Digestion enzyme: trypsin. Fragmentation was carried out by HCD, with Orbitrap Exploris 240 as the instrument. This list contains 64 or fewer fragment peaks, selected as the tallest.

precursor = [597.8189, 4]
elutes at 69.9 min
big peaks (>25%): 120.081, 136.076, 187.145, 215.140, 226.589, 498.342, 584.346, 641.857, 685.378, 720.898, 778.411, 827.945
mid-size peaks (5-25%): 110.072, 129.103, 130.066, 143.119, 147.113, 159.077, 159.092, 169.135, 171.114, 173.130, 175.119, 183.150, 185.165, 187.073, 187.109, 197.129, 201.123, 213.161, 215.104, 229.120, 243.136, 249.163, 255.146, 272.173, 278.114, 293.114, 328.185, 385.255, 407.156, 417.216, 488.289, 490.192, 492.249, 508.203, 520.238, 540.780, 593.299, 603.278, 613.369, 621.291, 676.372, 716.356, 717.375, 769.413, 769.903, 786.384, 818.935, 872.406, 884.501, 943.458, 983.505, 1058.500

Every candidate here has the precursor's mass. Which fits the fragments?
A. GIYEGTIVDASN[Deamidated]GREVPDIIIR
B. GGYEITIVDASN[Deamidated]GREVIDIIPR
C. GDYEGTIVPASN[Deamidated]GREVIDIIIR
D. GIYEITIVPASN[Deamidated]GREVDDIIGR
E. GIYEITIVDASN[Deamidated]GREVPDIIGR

Answer: B

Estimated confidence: 99%
Matched peaks:
136.076  imm Y
159.077  int(AS)
175.119  y1
185.165  int(IV-CO)
187.073  int(DA)
187.109  int(VD-CO)
187.145  int(IT-CO)
197.129  int(IT-H2O)
201.123  int(EV-CO)
213.161  int(IV)
215.104  int(VD)
215.140  int(IT)
229.120  int(EV)
243.136  int(EI)
255.146  y2-NH3
272.173  y2
278.114  b3
293.114  int(YE)
328.185  int(IVD)
385.255  y3
407.156  b4
492.249  a5
498.342  y4
520.238  b5
584.346  y10^2
593.299  a6
603.278  b6-H2O
613.369  y5
621.291  b6
641.857  y11^2
676.372  y12-H2O^2
685.378  y12^2
716.356  b7-H2O
720.898  y13^2
769.413  y14-H2O^2
769.903  y14-NH3^2
778.411  y14^2
818.935  y15-H2O^2
827.945  y15^2